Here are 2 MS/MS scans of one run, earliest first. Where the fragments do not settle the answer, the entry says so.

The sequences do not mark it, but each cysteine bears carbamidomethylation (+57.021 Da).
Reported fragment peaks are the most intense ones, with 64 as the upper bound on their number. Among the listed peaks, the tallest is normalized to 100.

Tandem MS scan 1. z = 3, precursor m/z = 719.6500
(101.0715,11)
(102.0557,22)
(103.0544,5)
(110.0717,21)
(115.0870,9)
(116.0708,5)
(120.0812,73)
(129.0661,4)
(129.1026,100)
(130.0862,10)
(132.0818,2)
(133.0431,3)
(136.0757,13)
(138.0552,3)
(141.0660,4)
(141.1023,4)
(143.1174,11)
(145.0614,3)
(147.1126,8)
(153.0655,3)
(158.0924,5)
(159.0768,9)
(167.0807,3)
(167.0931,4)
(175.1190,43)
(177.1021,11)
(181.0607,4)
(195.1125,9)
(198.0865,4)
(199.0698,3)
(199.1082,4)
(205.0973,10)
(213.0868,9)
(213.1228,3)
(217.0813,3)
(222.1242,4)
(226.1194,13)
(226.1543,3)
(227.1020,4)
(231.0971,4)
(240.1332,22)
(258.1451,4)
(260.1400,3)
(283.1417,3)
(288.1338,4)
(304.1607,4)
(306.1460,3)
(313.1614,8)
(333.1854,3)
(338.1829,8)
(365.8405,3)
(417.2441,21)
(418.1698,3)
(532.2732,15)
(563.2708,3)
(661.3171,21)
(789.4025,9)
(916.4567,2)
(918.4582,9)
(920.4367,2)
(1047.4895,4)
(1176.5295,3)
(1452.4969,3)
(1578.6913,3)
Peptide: FGTEKCEQ(+0.98)EEEKEDLER
Reliability: 60%
Not ruled out: FGTEKCEQEEEKEDLER as its M+1 isotope 35%
Protein's organism: Homo sapiens
Observed mass: 2155.928 Da
Explained peaks under the best match:
(101.0715,11) ?
(102.0557,22) immonium E
(103.0544,5) ?
(110.0717,21) ?
(115.0870,9) ?
(116.0708,5) ?
(120.0812,73) immonium F
(129.0661,4) ?
(129.1026,100) ?
(130.0862,10) ?
(132.0818,2) ?
(133.0431,3) immonium C(cam)
(136.0757,13) ?
(138.0552,3) ?
(141.0660,4) ?
(141.1023,4) ?
(143.1174,11) ?
(145.0614,3) ?
(147.1126,8) ?
(153.0655,3) ?
(158.0924,5) y1-NH3+
(159.0768,9) ?
(167.0807,3) ?
(167.0931,4) ?
(175.1190,43) y1+
(177.1021,11) a2+
(181.0607,4) ?
(195.1125,9) ?
(198.0865,4) ?
(199.0698,3) ?
(199.1082,4) ?
(205.0973,10) b2+
(213.0868,9) ?
(213.1228,3) ?
(217.0813,3) ?
(222.1242,4) ?
(226.1194,13) ?
(226.1543,3) ?
(227.1020,4) ?
(231.0971,4) ?
(240.1332,22) ?
(258.1451,4) ?
(260.1400,3) ?
(283.1417,3) ?
(288.1338,4) b3-H2O+
(304.1607,4) y2+
(306.1460,3) b3+
(313.1614,8) ?
(333.1854,3) ?
(338.1829,8) ?
(365.8405,3) ?
(417.2441,21) y3+
(418.1698,3) b7-NH3++
(532.2732,15) y4+
(563.2708,3) ?
(661.3171,21) y5+
(789.4025,9) y6+
(916.4567,2) ?
(918.4582,9) y7+
(920.4367,2) ?
(1047.4895,4) y8+
(1176.5295,3) y9+
(1452.4969,3) ?
(1578.6913,3) ?

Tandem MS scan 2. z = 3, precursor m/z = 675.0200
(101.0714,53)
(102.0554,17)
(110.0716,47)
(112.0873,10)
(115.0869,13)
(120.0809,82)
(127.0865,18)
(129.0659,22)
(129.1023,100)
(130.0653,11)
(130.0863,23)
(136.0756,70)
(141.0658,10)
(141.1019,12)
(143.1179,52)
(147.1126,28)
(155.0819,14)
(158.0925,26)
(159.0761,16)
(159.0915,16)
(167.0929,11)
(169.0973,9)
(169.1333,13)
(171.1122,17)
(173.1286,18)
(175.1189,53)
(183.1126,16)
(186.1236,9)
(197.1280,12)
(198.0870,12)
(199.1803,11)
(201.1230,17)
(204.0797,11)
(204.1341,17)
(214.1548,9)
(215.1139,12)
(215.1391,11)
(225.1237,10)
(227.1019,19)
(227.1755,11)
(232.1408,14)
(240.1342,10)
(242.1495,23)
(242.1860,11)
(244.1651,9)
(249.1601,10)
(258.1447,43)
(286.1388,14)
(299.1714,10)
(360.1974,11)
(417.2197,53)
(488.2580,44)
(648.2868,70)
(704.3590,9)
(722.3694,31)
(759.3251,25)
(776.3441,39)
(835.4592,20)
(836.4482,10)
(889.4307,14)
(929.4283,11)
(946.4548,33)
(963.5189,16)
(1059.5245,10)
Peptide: KLTESYIQLGLQCAGGAGR as its M+1 isotope
Reliability: 90%
Not ruled out: nothing close
Protein's organism: Homo sapiens
Observed mass: 2022.038 Da (M+1 peak)
Explained peaks:
(101.0714,53) immonium Q
(102.0554,17) immonium E
(110.0716,47) ?
(112.0873,10) immonium R-NH3
(115.0869,13) ?
(120.0809,82) ?
(127.0865,18) ?
(129.0659,22) ?
(129.1023,100) ?
(130.0653,11) ?
(130.0863,23) ?
(136.0756,70) immonium Y
(141.0658,10) ?
(141.1019,12) ?
(143.1179,52) ?
(147.1126,28) ?
(155.0819,14) ?
(158.0925,26) y1-NH3+
(159.0761,16) ?
(159.0915,16) ?
(167.0929,11) ?
(169.0973,9) ?
(169.1333,13) ?
(171.1122,17) ?
(173.1286,18) ?
(175.1189,53) y1+
(183.1126,16) ?
(186.1236,9) ?
(197.1280,12) ?
(198.0870,12) ?
(199.1803,11) ?
(201.1230,17) ?
(204.0797,11) ?
(204.1341,17) ?
(214.1548,9) ?
(215.1139,12) y2-NH3+
(215.1391,11) ?
(225.1237,10) ?
(227.1019,19) ?
(227.1755,11) ?
(232.1408,14) y2+
(240.1342,10) ?
(242.1495,23) ?
(242.1860,11) b2+
(244.1651,9) ?
(249.1601,10) ?
(258.1447,43) ?
(286.1388,14) ?
(299.1714,10) internal QLG
(360.1974,11) y4+
(417.2197,53) y5+
(488.2580,44) y6+
(648.2868,70) y7+
(704.3590,9) b6-H2O+
(722.3694,31) b6+
(759.3251,25) y8-NH3+
(776.3441,39) y8+
(835.4592,20) b7+
(836.4482,10) ?
(889.4307,14) y9+
(929.4283,11) y10-NH3+
(946.4548,33) y10+
(963.5189,16) b8+
(1059.5245,10) y11+

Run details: Organism of origin: Homo sapiens. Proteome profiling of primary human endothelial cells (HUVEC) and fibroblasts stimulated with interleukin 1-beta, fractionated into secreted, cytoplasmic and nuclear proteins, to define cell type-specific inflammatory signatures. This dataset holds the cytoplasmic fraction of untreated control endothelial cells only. Sample conditions: strain: HUVEC (primary human umbilical vein endothelial cells); material: endothelial cells; extract: cytoplasmic protein fraction; treatment: untreated control; method: Q Exactive, data-dependent acquisition, label-free. Cleavage enzyme: trypsin. Fragmentation method: HCD.